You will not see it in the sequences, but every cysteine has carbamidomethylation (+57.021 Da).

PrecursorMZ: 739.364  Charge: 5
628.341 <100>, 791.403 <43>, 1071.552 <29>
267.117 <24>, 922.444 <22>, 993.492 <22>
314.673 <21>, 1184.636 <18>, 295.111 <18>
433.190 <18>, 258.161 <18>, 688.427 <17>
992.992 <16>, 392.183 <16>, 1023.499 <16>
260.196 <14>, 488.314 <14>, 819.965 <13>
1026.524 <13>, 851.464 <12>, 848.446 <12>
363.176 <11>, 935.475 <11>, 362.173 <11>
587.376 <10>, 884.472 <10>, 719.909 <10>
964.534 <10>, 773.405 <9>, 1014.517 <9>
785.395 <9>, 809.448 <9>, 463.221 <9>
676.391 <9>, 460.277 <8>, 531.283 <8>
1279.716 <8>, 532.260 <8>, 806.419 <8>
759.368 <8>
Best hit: WVM[Oxidation]VPMM[Oxidation]SLHHLTIPYFRDEELSCTVVELK
Probability: 45%
Close rivals: WVM[Oxidation]VPM[Oxidation]MSLHHLTIPYFRDEELSCTVVELK (45%)
Too few site-determining ions to place the modification firmly.
Protein: Alpha-1-antichymotrypsin (SERPINA3, P01011); Residues: 238-267; Species: Homo sapiens
Peak identities, assuming the first: 993.492 y16++ isotope; 433.190 b3; 258.161 a2; 688.427 y6; 992.992 y16++; 260.196 y2; 488.314 y4; 848.446 y7; 935.475 y8; 587.376 y5; 532.260 b4
Probably mixed in: DLYANTVLSGGTTMYPGIADR (3+), giving 392.183 b3; 463.221 b4; 628.341 y6; 791.403 y7; 922.444 y8

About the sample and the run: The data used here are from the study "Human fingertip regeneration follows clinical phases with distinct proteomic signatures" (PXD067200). Sample species: Homo sapiens. Recorded for this sample: material: wound fluid; clinical group: fingertip amputation wound; treatment: silicone finger cap. The digestion used trypsin. The measurements were made on Q Exactive HF.